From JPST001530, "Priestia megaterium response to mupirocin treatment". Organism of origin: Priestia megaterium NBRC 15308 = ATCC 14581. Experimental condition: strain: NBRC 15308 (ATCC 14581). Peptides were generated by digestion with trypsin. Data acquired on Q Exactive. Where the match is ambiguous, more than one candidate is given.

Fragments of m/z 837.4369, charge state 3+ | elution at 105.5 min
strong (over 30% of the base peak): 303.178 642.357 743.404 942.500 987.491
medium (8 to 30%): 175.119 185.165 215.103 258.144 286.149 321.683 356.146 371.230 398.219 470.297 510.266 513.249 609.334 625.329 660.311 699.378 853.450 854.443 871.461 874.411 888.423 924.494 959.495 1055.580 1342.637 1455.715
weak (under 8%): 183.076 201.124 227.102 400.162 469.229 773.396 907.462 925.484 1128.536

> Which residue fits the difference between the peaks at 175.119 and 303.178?
It works out to 128.059, which fits glutamine (Q) (residue mass 128.059).

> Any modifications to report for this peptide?
None to report.

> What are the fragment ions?
175.119 [y1 +R], 303.178 [y2 +Q], 642.357 [y5 +PLE], 321.683 [y5(2+)], 743.404 [y6 +T], 871.461 [y7 +Q], 942.500 [y8 +A], 1055.580 [y9 +I], 215.103 [b2 +VD], 874.411 [b7], 987.491 [b8 +L], 1342.637 [b11 +PEE], 1455.715 [b12 +L], 286.149 [y2-NH3], 625.329 [y5-NH3], 853.450 [y7-H2O], 854.443 [y7-NH3], 924.494 [y8-H2O], 959.495 [a8], 227.102 [internal PE], 356.146 [internal PEE], 398.219 [internal FHL], 400.162 [internal DFH], 469.229 [internal LPEE], 513.249 [internal DFHL]

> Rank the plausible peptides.
VDLFDFHLPEELIAQTPLEQR, probability 0.99

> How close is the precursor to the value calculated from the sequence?
Error +1.4 ppm vs. calculated m/z 837.4357.